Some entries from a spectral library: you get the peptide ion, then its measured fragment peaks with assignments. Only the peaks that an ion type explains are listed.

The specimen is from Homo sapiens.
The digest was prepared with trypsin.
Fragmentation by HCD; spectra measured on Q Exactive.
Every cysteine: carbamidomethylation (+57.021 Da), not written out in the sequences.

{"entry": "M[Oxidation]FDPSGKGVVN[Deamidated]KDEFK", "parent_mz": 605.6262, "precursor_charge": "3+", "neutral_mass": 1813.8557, "ions": {"120.081": [128, "immonium F"], "129.102": [608, "y1-18"], "130.086": [130, "y1-17"], "147.113": [210, "y1"], "157.097": [68, "GV internal"], "185.092": [94, "PS internal"], "186.124": [118, "GK internal"], "231.113": [173, "b2-64"], "267.116": [627, "a2"], "294.181": [316, "y2"], "295.111": [381, "b2"], "346.140": [309, "b3-64"], "370.208": [157, "PSGK internal"], "391.189": [76, "y6(2+)"], "405.213": [84, "y3-18"], "410.137": [338, "b3"], "423.223": [96, "y3"], "440.723": [71, "y7(2+)"], "469.248": [64, "y13(3+)"], "526.298": [137, "PSGKGV internal"], "538.250": [191, "y4"], "584.292": [246, "p-64(3+)"], "611.325": [74, "y11(2+)"], "654.842": [135, "y12(2+)"], "666.345": [328, "y5"], "694.363": [169, "y13-18(2+)"], "703.368": [999, "y13(2+)"], "751.878": [62, "y14-18(2+)"], "760.881": [214, "y14(2+)"], "763.361": [61, "y6-18"], "781.371": [719, "y6"], "834.418": [71, "y15(2+)"], "836.355": [71, "b8"], "862.429": [57, "y7-18"], "880.439": [475, "y7"], "935.429": [76, "b9"], "979.511": [82, "y8"], "1018.514": [132, "y9-18"], "1036.528": [370, "y9"]}}
Reliability: 0.99

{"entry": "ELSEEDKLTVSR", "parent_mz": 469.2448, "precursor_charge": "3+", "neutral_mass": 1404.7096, "ions": {"102.055": [325, "a1"], "173.128": [144, "LS-28 internal"], "175.119": [376, "y1"], "189.087": [326, "SE-28 internal"], "199.071": [127, "SE-18 internal"], "201.123": [102, "LS internal"], "215.139": [514, "a2"], "217.082": [387, "SE internal"], "225.123": [153, "b2-18"], "244.129": [107, "DK internal"], "245.124": [118, "y2-17"], "262.151": [275, "y2"], "312.155": [91, "b3-18"], "352.226": [134, "y6(2+)"], "361.219": [381, "y3"], "409.739": [101, "y7(2+)"], "462.266": [999, "y4"], "465.256": [317, "y8-18(2+)"], "474.262": [129, "y8(2+)"], "529.777": [265, "y9-18(2+)"], "538.782": [103, "y9(2+)"], "573.292": [83, "y10-18(2+)"], "575.350": [644, "y5"], "582.298": [602, "y10(2+)"], "703.445": [216, "y6"], "818.472": [237, "y7"], "947.514": [197, "y8"]}}
Reliability: 0.99